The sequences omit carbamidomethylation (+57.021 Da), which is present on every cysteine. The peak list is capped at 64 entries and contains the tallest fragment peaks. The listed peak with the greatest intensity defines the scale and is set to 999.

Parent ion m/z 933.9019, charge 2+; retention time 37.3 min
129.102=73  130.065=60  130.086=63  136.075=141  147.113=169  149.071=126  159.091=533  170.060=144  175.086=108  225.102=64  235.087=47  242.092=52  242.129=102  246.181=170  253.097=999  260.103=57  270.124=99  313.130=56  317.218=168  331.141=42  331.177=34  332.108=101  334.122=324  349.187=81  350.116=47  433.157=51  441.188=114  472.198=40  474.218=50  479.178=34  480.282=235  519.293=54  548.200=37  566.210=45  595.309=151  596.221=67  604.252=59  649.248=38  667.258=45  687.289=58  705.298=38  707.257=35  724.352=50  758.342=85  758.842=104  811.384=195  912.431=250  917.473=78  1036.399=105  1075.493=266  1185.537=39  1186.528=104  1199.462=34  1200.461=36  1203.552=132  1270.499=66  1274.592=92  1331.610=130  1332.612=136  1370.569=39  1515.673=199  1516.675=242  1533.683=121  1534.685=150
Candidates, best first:
1. WM[Oxidation]W[Oxidation]GAQYTSEDYAVK (medium, 80%)
2. W[Oxidation]MW[Oxidation]GAQYTSEDYAVK (very low, 5%)
Same sequence; the site is what is uncertain.
Neutral mass: 1865.789 Da
Peak identities (first sequence):
- 129.102: y1-H2O
- 130.086: y1-NH3
- 136.075: Y immonium
- 147.113: y1
- 159.091: W immonium
- 246.181: y2
- 260.103: W[Oxidation]G internal
- 270.124: b2-CH4SO
- 317.218: y3
- 331.141: W[Oxidation]GA internal
- 332.108: SED internal
- 334.122: b2
- 350.116: M[Oxidation]W[Oxidation] internal
- 433.157: TSED internal
- 472.198: b3-CH4SO
- 479.178: EDYA internal
- 480.282: y4
- 595.309: y5
- 724.352: y6
- 758.342: y13-H2O++
- 758.842: y13-H2O++ M+1
- 811.384: y7
- 912.431: y8
- 1075.493: y9
- 1185.537: y10-H2O
- 1186.528: y10-NH3
- 1203.552: y10
- 1274.592: y11
- 1331.610: y12
- 1332.612: y12 M+1
- 1515.673: y13-H2O
- 1516.675: y13-H2O M+1
- 1533.683: y13
- 1534.685: y13 M+1

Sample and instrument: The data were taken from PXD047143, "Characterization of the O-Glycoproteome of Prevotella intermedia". Source organism: Prevotella intermedia ATCC 25611 = DSM 20706. Protein digestion was performed with trypsin. Note that the instrument was Orbitrap Fusion Lumos.